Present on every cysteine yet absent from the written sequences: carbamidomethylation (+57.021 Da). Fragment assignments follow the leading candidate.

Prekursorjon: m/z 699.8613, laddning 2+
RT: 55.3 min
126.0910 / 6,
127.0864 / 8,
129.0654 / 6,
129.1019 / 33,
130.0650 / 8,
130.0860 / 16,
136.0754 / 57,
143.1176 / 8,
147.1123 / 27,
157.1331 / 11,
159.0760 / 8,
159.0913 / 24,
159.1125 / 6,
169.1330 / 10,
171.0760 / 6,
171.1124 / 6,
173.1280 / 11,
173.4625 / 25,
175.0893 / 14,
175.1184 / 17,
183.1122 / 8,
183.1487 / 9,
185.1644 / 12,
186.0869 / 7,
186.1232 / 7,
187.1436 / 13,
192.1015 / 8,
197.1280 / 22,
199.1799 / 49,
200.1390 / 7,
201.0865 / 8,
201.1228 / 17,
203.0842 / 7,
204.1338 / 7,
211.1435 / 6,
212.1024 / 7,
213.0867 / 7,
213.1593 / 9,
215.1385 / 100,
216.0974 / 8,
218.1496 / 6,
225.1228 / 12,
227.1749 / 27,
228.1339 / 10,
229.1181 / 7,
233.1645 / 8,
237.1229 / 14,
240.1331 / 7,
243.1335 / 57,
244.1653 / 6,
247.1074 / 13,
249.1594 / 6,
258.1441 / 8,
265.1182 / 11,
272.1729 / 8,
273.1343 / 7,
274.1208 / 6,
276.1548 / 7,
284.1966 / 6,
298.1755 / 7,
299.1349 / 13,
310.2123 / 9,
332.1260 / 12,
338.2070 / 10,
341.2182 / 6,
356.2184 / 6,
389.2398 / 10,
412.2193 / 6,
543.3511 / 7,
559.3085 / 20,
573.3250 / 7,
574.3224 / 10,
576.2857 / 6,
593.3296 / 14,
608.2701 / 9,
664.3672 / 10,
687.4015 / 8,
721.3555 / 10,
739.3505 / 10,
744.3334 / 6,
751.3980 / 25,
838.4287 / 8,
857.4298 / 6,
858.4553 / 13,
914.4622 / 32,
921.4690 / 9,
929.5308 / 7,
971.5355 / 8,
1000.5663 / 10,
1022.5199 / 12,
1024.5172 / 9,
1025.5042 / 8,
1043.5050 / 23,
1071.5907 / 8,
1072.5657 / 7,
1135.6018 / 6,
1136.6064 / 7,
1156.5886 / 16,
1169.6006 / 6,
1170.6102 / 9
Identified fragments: y1-H2O (129.1019), y1-NH3 (130.0860), imm(Y) (136.0754), y1 (147.1123), a2 (215.1385), SAG internal (216.0974), b2-H2O (225.1228), b2 (243.1335), y2-H2O (258.1441), y2 (276.1548), b3-H2O (338.2070), b3 (356.2184), y3 (389.2398), y5 (593.3296), y6 (664.3672), y7 (751.3980), y8 (914.4622), y9 (1043.5050), y10 (1156.5886)
Peptide: EIIEYSAGFLEK, probability 0.99
Calculated mass: 1397.7078 Da
Precursor mass error: +0.1 ppm
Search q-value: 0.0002
Observed mass: 1397.708 Da
Order not shown by the fragments: E1-I2, G8-F9

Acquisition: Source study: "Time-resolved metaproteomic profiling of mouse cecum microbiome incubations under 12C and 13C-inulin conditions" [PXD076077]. Protease: trypsin. How were the spectra acquired? On Orbitrap Fusion, using HCD.